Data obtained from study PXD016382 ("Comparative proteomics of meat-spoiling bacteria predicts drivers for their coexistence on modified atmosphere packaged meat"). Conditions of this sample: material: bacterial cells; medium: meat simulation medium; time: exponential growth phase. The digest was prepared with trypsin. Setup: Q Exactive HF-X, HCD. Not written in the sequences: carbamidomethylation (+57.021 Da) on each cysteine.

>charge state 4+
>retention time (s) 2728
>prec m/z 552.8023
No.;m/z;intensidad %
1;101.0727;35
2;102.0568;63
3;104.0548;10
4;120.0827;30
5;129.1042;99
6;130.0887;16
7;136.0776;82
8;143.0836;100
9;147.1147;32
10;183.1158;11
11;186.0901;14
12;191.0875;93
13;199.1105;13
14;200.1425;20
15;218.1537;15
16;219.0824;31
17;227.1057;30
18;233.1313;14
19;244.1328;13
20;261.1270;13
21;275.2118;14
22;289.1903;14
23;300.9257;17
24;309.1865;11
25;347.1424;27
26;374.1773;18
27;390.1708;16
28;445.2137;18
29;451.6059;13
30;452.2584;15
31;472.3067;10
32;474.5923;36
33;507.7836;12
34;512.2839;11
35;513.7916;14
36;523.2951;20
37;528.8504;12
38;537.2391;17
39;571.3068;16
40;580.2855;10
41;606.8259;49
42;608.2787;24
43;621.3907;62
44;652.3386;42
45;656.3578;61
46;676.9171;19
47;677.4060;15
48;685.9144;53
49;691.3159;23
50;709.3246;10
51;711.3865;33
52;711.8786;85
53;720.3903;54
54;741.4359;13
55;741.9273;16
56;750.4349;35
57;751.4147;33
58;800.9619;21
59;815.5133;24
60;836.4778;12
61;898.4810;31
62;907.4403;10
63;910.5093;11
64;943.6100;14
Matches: {"YPEFATEEGQLKGIEQLKK": 0.99}
Formula: C100H158N24O32
Monoisotopic mass: 2207.1474 Da
Precursor mass error: +14.8 ppm
Matched intensity: 46%
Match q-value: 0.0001
Observed mass: 2207.180 Da
Residues the ladder does not order: Y1-P2, G9-Q10, G13-L17
Fragment matches:
* 101.0727 = immonium Q
* 102.0568 = immonium E
* 120.0827 = immonium F
* 129.1042 = y1-H2O
* 130.0887 = y1-NH3
* 136.0776 = immonium Y
* 147.1147 = y1
* 233.1313 = a2
* 261.1270 = b2
* 275.2118 = y2
* 374.1773 = int. PEF
* 390.1708 = b3
* 445.2137 = int. PEFA
* 472.3067 = y8^2+
* 528.8504 = y9^2+
* 537.2391 = b4
* 580.2855 = a5
* 608.2787 = b5
* 621.3907 = y11^2+
* 677.4060 = y12-NH3^2+
* 685.9144 = y12^2+
* 691.3159 = b6-H2O
* 709.3246 = b6
* 741.4359 = y13-H2O^2+
* 741.9273 = y13-NH3^2+
* 750.4349 = y13^2+
* 800.9619 = y14^2+
* 815.5133 = y7
* 836.4778 = y15^2+
* 943.6100 = y8
Apparently also in the isolation window: SMQVADKFVEAYAAK (3+, m/z 553.29): y2 218.1537, b2 219.0824, y3 289.1903, b3 347.1424, y4 452.2584, y5 523.2951, y6 652.3386, y8 898.4810, b8 907.4403